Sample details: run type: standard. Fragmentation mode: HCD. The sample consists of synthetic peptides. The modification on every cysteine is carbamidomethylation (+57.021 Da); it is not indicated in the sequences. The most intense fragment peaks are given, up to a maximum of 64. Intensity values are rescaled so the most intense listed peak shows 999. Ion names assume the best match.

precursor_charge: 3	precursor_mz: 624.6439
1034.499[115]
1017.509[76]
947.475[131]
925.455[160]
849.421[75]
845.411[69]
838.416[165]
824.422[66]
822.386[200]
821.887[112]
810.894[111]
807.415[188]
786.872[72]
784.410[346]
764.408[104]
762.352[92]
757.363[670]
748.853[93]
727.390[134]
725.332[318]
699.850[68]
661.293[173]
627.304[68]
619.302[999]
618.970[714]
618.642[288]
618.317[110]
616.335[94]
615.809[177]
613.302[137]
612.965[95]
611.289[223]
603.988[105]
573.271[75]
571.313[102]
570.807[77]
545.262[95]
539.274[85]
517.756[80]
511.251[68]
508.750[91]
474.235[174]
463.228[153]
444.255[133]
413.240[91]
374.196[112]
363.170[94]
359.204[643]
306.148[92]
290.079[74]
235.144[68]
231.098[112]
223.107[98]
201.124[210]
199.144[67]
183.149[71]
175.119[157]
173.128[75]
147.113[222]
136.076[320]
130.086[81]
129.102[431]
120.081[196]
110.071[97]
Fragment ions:
ion	m/z
y1 +R	175.119
y3 +PS	359.204
y4 +D	474.235
y5 +H	611.289
y5 2+	306.148
y6 +N	725.332
y6 2+	363.170
y7 +I	838.416
y8 +S	925.455
y8 2+	463.228
y10 2+ +GY	573.271
b4	444.255
b6 +PW	727.390
b7 +G	784.410
b8 +Y	947.475
b9 +S	1034.499
b9 2+	517.756
b12 2+ +INH	699.850
b13 2+ +D	757.363
b9-H2O 2+	508.750
b13-NH3 2+	748.853
prec-H2O 3+	618.642
prec-NH3 3+	618.970
internal SL-CO	173.128
internal SL	201.124
imm. H	110.071
imm. Y	136.076
prec-NH3 3+ M+1	619.302
Putative IDs:
* RSLSPWGYSINHDPSR	very high, 99%
Modified residues: none
Elemental formula: C82H122N26O25
Precursor error: +1.3 ppm
Intensity explained: 62%
Neutral mass: 1870.910 Da